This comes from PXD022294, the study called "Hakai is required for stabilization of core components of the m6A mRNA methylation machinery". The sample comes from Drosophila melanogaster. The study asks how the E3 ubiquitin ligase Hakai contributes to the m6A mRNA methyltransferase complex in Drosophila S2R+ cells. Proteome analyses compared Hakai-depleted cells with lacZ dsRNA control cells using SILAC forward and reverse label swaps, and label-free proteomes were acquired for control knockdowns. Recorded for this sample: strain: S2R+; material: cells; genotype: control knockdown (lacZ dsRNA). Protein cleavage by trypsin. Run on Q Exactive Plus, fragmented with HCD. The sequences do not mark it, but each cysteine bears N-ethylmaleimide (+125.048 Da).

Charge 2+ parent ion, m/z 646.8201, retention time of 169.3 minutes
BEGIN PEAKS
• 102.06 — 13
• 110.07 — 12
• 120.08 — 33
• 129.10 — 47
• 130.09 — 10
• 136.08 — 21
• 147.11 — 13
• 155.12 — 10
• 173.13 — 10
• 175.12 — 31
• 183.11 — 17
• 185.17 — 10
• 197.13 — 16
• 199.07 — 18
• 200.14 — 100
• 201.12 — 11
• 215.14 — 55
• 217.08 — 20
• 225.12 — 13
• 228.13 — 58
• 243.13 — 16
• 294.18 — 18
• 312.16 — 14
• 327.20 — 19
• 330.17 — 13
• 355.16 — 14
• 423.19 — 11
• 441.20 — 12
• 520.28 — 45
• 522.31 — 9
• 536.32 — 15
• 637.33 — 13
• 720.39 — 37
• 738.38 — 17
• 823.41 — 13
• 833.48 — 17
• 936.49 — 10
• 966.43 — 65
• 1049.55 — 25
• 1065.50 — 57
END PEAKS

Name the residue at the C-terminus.
That is arginine (R).

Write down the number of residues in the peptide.
10 residues in total.

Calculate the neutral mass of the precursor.
Computed: 1291.626 Da. Method: (m/z − 1.00728) × 2.

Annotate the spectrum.
120.08 [imm F], 175.12 [y1+], 200.14 [a2+], 228.13 [b2+], 327.20 [b3+], 536.32 [y4+], 738.38 [y6+], 966.43 [y7+], 1065.50 [y8+]

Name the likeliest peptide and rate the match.
NLVCSDLFTR
ID confidence: 99%